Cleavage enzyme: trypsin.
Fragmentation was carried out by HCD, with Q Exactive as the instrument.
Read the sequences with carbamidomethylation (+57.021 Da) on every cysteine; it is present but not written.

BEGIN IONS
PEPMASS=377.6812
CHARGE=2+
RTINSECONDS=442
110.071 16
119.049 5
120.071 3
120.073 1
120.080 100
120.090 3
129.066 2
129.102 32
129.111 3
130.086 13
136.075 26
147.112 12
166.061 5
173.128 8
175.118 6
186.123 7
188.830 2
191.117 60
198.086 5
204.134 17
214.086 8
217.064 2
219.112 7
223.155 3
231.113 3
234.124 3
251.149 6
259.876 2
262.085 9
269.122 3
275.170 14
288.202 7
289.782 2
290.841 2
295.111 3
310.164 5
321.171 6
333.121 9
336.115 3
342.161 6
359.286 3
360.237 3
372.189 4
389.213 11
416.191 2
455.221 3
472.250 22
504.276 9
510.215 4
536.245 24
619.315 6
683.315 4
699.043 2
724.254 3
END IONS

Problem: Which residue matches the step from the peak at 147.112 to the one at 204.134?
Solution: The residue matching the gap of 57.022 is glycine (G), residue mass 57.021.

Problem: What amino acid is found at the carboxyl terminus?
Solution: Lysine, i.e. K.

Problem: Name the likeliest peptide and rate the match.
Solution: AFM[Oxidation]NAGK (0.99)

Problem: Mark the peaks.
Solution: 120.08 = Imm-F, 129.07 = internal AG, 129.10 = y_1-H2O, 130.09 = y_1-NH3, 147.11 = y_1, 186.12 = y_2-H2O, 191.12 = a_2, 204.13 = y_2, 219.11 = b_2, 262.09 = internal M[Oxidation]N, 275.17 = y_3, 295.11 = internal FM[Oxidation], 310.16 = y_6-CH4SO++, 333.12 = internal M[Oxidation]NA, 342.16 = y_6++, 372.19 = y_4-NH3, 389.21 = y_4, 416.19 = b_4-CH4SO, 472.25 = y_5-CH4SO, 536.25 = y_5, 619.32 = y_6-CH4SO, 683.32 = y_6